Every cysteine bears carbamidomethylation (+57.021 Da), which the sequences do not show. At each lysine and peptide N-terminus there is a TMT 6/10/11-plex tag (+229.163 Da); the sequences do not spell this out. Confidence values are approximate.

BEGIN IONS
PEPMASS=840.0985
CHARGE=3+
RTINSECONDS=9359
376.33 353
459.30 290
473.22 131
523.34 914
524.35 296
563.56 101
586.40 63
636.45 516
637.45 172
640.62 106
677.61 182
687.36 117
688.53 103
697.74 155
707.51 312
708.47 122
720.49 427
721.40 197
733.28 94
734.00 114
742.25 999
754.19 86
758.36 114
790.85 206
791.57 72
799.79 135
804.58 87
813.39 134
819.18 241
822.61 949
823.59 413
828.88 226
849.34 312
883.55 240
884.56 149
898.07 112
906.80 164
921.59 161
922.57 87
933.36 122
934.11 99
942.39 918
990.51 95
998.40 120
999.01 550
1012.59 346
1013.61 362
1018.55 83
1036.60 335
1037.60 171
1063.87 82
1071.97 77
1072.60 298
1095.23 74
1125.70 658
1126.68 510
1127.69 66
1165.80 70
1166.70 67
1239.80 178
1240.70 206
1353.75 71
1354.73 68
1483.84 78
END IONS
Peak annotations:
y1 +K: 376.33
y2 +M[+15.9949]: 523.34
y3 +L: 636.45
y4 +A: 707.51
y5 +D: 822.61
y6 +V: 921.59
y7 +D: 1036.60
y8 +E: 1165.80
y9++ +N: 640.62
y10++ +N: 697.74
y11++ +I: 754.19
y16++: 1063.87
b4: 720.49
b5 +Y: 883.55
b6 +E: 1012.59
b7 +I: 1125.70
b7++: 563.56
b8 +N: 1239.80
b9 +N: 1353.75
b9++: 677.61
b10++ +E: 742.25
b11++ +D: 799.79
b12++ +V: 849.34
b13++ +D: 906.80
b14++ +A: 942.39
b16++ +LM[+15.9949]: 1071.97
y5-H2O: 804.58
y7-H2O: 1018.55
y2 isotope: 524.35
y3 isotope: 637.45
y4 isotope: 708.47
b4 isotope: 721.40
y5 isotope: 823.59
b5 isotope: 884.56
y6 isotope: 922.57
y7 isotope: 1037.60
b7 isotope: 1126.68
b9 isotope: 1354.73
Peptide matches:
1. YVEVYEINNEDVDALM[+15.9949]K | 99%
PTMs: oxidation on M16
Monoisotopic mass: 2517.2715 Da
Backbone bonds with an ion: 14 of 16
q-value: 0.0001
Measured neutral mass: 2517.274 Da
Stretches of unproven order: V2-V4

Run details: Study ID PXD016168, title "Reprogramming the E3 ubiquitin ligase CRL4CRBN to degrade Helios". Sample organism: Homo sapiens. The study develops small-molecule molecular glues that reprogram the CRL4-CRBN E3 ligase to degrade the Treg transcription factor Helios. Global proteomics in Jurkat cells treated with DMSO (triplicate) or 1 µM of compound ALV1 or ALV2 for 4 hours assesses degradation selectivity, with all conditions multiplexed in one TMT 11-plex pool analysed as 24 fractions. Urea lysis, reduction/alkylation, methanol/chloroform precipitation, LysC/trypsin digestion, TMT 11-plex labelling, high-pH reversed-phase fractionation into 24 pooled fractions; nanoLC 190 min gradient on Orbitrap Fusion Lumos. Conditions of this sample: run type: fraction series; strain: Jurkat; material: cells; health: T-cell acute lymphoblastic leukemia cell line; time: 4 hours; tmt channels: vehicle (DMSO) x3, ALV1 1 µM, ALV2 1 µM; fraction: 17. Digestion enzyme: trypsin. Fragmentation was carried out by CID, with Orbitrap Fusion Lumos as the instrument. Fragment m/z values are accurate only to about 0.5.